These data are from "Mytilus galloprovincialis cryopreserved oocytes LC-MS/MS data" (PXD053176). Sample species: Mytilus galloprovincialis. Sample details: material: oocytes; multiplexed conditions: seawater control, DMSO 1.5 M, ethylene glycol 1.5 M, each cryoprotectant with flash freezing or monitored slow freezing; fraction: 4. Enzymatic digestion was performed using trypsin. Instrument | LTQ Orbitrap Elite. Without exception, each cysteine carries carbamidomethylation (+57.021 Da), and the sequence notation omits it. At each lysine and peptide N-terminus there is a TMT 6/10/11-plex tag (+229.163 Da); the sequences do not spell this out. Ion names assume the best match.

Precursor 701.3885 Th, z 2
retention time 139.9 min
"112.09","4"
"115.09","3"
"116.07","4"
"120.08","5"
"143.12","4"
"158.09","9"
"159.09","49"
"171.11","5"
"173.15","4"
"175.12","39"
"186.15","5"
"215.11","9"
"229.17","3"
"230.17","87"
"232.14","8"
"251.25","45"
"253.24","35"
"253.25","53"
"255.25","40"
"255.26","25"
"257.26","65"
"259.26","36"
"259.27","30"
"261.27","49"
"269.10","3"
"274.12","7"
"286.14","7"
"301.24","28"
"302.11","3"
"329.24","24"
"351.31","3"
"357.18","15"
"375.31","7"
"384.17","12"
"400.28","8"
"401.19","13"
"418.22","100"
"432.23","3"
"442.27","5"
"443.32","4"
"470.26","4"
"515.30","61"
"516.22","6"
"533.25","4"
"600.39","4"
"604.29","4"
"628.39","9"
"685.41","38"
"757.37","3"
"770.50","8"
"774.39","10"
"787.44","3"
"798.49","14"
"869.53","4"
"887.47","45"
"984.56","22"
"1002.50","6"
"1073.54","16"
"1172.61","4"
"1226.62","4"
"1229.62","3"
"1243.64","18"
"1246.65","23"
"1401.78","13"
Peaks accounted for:
175.12  y1
232.14  y2
418.22  y3
533.25  y4
604.29  y5
774.39  y7
887.47  y8
1002.50  y9
1073.54  y10
329.24  b1
400.28  b2
515.30  b3
628.39  b4
685.41  b5
798.49  b6
869.53  b7
984.56  b8
158.09  y1-NH3
215.11  y2-NH3
401.19  y3-NH3
516.22  y4-NH3
757.37  y7-NH3
301.24  a1
600.39  a4
770.50  a6
143.12  int(IG-CO)
171.11  int(IG)
274.12  int(DW-CO)
286.14  int(DIG)
302.11  int(DW)
357.18  int(ADIG)
112.09  R-NH3 immonium
159.09  W immonium
230.17  tag ion
Candidates:
1. VADIGLADWGR | 0.99
PTMs: only the fixed ones
Elemental formula: C60[13C]4H101N16[15N]O18
Monoisotopic mass: 1400.7615 Da
Mass error: +0.7 ppm
Explained intensity: 57%
Cleavages seen: 10 of 10
Organism: Mytilus galloprovincialis
Precursor neutral mass: 1400.762 Da
Residues whose order the peaks leave open: none